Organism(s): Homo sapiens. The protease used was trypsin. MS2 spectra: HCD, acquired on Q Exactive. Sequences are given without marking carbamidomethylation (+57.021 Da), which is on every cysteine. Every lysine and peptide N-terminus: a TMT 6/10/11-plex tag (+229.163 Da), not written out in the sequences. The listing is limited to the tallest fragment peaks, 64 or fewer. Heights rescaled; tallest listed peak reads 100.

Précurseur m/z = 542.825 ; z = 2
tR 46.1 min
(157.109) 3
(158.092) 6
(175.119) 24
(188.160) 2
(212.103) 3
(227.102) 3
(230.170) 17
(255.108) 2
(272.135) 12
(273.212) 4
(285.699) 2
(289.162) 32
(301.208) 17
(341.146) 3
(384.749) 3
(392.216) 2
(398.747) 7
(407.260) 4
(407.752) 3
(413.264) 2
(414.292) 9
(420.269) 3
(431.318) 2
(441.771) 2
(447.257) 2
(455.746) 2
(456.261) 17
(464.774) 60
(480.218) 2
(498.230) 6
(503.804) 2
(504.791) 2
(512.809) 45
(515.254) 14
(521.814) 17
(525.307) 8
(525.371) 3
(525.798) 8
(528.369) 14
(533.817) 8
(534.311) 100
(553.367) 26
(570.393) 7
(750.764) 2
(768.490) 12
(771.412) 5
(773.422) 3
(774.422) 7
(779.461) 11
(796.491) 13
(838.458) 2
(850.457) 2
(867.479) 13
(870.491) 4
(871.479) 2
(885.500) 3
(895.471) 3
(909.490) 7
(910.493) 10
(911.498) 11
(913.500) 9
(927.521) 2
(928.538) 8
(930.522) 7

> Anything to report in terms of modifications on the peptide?
No.

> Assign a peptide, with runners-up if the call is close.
{"AIRPENR": "90%"}

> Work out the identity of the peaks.
175.119 [y1] | 289.162 [y2] | 515.254 [y4] | 301.208 [b1] | 414.292 [b2] | 570.393 [b3] | 796.491 [b5] | 398.747 [b5++] | 157.109 [y1-H2O] | 158.092 [y1-NH3] | 272.135 [y2-NH3] | 498.230 [y4-NH3] | 553.367 [b3-NH3] | 779.461 [b5-NH3] | 447.257 [b6-NH3++] | 273.212 [a1] | 768.490 [a5] | 533.817 [p-H2O++] | 534.311 [p-NH3++] | 227.102 [int. PE] | 341.146 [int. PEN] | 230.170 [intact tag]

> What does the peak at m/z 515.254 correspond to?
At m/z 515.254: y4, corresponding to the last 4 residues (PENR), charge 1+.